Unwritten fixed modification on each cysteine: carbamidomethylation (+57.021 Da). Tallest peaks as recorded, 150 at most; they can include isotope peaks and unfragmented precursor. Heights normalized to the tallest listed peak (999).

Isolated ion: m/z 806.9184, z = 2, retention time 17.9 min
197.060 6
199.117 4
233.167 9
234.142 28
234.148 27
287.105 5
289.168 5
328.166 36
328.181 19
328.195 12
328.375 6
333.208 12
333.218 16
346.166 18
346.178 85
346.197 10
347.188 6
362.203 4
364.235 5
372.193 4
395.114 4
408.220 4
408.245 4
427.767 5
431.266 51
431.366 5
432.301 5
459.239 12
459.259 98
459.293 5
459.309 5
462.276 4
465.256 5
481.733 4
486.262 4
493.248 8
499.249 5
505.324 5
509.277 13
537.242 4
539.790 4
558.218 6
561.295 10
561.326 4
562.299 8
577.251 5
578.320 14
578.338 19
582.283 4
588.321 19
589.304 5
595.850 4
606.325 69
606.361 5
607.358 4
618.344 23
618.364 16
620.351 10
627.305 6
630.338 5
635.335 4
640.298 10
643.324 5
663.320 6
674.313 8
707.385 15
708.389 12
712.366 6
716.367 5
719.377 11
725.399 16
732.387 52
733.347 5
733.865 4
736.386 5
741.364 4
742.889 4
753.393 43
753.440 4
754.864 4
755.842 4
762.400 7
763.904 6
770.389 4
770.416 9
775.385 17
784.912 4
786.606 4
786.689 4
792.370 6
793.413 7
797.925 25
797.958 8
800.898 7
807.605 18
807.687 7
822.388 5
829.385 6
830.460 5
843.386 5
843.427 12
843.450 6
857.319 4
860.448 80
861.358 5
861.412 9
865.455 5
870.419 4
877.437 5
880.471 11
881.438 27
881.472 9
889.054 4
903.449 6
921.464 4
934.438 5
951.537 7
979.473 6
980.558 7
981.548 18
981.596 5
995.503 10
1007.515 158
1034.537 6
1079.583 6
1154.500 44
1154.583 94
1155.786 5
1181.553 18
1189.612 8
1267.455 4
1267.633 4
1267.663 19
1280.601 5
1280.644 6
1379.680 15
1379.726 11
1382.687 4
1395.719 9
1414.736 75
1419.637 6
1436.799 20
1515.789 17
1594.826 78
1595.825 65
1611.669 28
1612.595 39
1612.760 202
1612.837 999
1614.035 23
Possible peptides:
1) PTFLFFQNGEVVSK - confident
Theoretical neutral mass: 1611.8297 Da
Precursor error: -4.6 ppm
Backbone bonds with an ion: 12 of 13
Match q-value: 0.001
Precursor neutral mass: 1611.822 Da
Termini: one end was not made by the enzyme
Ion assignments: y2+ 234.14, y3+ 333.22, y5+ 561.33, y6+ 618.34, y7+ 732.39, y8+ 860.45, y9+ 1007.52, y10+ 1154.58, y11+ 1267.66, y12+ 1414.74, y13+ 1515.79, b3+ 346.18, b4+ 459.26, b5+ 606.33, b6+ 753.39, b7+ 881.44, b8+ 995.50, b10+ 1181.55, b11+ 1280.64, b12+ 1379.68, y8-NH3+ 843.43, b3-H2O+ 328.17, b5-H2O+ 588.32, a4+ 431.27, a6+ 725.40, parent-H2O++ 797.93, parent+ 1612.84, internal TFLF 509.28, internal FFQN 537.24

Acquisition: Digestion was done with trypsin. Peptides were fragmented with CID and the spectra were recorded on autoflex.